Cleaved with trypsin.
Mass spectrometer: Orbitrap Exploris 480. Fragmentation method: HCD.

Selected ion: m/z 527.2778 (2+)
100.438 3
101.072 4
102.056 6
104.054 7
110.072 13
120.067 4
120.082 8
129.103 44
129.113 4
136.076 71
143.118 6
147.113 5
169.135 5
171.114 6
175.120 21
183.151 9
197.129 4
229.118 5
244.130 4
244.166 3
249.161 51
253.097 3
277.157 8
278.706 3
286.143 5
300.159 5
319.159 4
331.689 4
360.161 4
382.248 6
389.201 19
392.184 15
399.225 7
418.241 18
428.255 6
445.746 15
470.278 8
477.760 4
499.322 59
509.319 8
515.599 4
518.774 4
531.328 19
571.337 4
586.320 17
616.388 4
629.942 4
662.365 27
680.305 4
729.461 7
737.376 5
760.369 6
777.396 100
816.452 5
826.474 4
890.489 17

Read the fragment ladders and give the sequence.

Charge 2+ and m/z 527.2778 put the neutral mass of the precursor at 1052.541 Da.

y ions, from the C-terminus, starting at water plus a proton (19.018):
y1 175.120: +156.102 = R
y3 418.241: +243.121 = a gap (could be D + K, or R + S, in either order)
y4 531.328: +113.087 = L/I
y5 662.365: +131.037 = M
y6 777.396: +115.031 = D
y7 890.489: +113.093 = L/I
The gap from the last y ion to the whole peptide (MH+) is 163.06, which corresponds to Y

The b series goes from the N-terminus, and its starting value is a proton (1.007):
b2 277.157: +276.150 = a gap (could be L/I + Y, in either order)
b3 392.184: +115.027 = D

Reading, N- to C-terminus: YLDML{243.121}R (unresolved stretches are given as masses). Any L could be I.

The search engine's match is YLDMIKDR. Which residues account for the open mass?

KD accounts for the 243.121 gap (calc. 243.122).
Total: 1052.532 Da calculated, 1052.541 Da from the precursor.

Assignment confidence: 99%
Annotated peaks: 777.40 y6, 136.08 imm(Y), 249.16 a2, 662.37 y5, 175.12 y1, 531.33 y4, 389.20 y6^2+, 418.24 y3, 890.49 y7, 392.18 b3, 445.75 y7^2+, 277.16 b2, 104.05 imm(M), 760.37 y6-NH3, 229.12 int. LD, 244.13 int. KD, 129.11 imm(R), 331.69 y5^2+, 360.16 int. LDM